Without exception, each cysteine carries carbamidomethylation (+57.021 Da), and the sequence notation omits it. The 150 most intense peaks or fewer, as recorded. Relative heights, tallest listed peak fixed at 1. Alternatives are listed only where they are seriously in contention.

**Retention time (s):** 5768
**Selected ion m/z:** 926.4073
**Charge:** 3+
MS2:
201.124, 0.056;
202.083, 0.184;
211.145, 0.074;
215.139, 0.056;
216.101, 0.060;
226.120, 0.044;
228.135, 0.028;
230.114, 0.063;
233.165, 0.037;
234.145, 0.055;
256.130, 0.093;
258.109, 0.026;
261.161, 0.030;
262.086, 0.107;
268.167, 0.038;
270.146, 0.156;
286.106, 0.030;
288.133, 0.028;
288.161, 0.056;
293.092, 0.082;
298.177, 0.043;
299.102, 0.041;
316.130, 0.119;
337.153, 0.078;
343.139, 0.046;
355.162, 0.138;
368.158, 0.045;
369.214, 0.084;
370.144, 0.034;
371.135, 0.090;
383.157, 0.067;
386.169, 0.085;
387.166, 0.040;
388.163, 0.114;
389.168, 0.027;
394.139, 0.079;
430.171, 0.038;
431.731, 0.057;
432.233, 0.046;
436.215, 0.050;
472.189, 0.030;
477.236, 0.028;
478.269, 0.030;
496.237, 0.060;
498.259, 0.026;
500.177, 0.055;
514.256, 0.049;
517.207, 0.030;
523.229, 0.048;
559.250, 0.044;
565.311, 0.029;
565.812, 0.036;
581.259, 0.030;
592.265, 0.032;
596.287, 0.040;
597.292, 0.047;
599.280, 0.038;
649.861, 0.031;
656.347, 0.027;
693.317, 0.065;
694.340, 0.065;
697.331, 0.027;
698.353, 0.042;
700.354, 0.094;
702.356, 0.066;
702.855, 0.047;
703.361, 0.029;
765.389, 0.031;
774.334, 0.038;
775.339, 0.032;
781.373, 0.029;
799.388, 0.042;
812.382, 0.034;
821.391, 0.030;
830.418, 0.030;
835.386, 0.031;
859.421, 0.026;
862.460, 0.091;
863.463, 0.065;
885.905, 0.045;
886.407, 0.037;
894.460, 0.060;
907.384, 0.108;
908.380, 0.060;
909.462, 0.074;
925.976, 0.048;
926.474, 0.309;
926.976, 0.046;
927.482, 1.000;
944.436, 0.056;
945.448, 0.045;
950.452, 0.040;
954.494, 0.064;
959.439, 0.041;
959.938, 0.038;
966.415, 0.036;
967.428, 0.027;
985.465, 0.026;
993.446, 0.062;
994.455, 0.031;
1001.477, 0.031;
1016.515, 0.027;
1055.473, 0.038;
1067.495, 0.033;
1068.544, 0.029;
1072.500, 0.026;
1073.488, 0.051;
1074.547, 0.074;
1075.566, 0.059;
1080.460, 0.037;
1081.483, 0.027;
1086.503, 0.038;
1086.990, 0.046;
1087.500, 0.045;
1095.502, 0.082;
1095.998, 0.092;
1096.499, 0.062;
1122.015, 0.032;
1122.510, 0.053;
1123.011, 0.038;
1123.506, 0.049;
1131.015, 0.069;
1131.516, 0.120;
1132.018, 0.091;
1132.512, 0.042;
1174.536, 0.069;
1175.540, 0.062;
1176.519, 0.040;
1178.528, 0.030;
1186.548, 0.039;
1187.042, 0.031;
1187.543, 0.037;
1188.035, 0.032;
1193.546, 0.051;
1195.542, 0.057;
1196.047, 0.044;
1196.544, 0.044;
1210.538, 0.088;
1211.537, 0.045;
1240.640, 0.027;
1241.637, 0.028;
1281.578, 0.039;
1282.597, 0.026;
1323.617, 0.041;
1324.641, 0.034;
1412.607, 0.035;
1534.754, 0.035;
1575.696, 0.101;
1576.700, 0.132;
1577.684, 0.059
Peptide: SNWEAGNTFTCSVLHEGLHNHHTE (prob. 99%)
Modifications: only the fixed ones
Chemical formula: C118H169N37O40S
Theoretical neutral mass: 2776.2048 Da
Precursor mass error: -1.7 ppm
Share of listed intensity explained: 27%
Cleavages seen: 14 of 23
Precursor neutral mass: 2776.200 Da
Peptide ends: one end was not made by the enzyme
Residues the ladder does not order: S1-N2, G6-T8, C11-V13, G17-L18, H19-N20, H22-E24
Annotated peaks: 386.169 = y3, 523.229 = y4, 774.334 = y6, 944.436 = y8, 1073.488 = y9, 1210.538 = y10, 1323.617 = y11, 835.386 = y14++, 885.905 = y15++, 959.439 = y16++, 1095.502 = y19++, 1131.015 = y20++, 1195.542 = y21++, 202.083 = b2, 388.163 = b3, 517.207 = b4, 368.158 = y3-H2O, 1055.473 = y9-H2O, 1086.503 = y19-H2O++, 1086.990 = y19-NH3++, 1122.015 = y20-H2O++, 1122.510 = y20-NH3++, 371.135 = b3-NH3, 500.177 = b4-NH3, 993.446 = b18-H2O++, 258.109 = int(EAG), 387.166 = int(WEA), 389.168 = int(HNH), 430.171 = int(NWE), 775.339 = y6 iso1, 886.407 = y15++ iso1, 959.938 = y16++ iso1, 1087.500 = y19-NH3++ iso1, 1095.998 = y19++ iso1, 1096.499 = y19++ iso2, 1123.011 = y20-NH3++ iso1, 1123.506 = y20-NH3++ iso2, 1131.516 = y20++ iso1, 1132.018 = y20++ iso2, 1132.512 = y20++ iso3, 1196.047 = y21++ iso1, 1196.544 = y21++ iso2, 1211.537 = y10 iso1

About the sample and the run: Protein cleavage by trypsin. Tandem mass spectra were obtained on Q Exactive HF by means of HCD fragmentation.